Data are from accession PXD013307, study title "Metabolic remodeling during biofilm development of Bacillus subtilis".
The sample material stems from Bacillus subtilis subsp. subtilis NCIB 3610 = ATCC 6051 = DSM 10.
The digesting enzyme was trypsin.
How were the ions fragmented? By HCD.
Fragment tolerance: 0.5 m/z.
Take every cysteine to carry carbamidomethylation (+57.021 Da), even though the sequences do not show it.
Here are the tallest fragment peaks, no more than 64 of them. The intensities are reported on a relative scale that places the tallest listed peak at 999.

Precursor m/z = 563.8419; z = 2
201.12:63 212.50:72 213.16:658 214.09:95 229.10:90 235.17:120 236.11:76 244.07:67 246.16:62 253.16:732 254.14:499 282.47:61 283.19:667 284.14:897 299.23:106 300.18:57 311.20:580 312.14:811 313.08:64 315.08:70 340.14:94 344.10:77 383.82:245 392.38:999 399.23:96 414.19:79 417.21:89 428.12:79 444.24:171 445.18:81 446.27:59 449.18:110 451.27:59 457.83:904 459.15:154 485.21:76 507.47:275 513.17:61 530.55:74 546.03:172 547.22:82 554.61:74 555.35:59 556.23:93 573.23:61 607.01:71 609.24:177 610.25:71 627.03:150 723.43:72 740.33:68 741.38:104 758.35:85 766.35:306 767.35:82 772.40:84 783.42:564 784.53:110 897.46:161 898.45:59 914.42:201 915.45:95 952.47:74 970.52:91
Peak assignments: 444.24 = y3, 573.23 = y4, 783.42 = y6, 392.38 = y6²⁺, 914.42 = y7, 457.83 = y7²⁺, 507.47 = y8²⁺, 213.16 = b2, 344.10 = b3, 952.47 = b8, 556.23 = y4-NH3, 897.46 = y7-NH3, 784.53 = y6 isotope, 898.45 = y7-NH3 isotope, 915.45 = y7 isotope
Possible sequences:
#1 IVMPIELRR [99%]
Modifications: none; Molecular formula: C50H91N15O12S; Calculated monoisotopic mass: 1125.6692 Da; Precursor error: +0.0 ppm; Matched intensity: 35%; Protein: Putative transition state regulator Abh (abh, P39758); Location: 16-24; Taxon: Bacillus subtilis; Precursor neutral mass: 1125.669 Da; Stretches of unproven order: P4-I5, L7-R8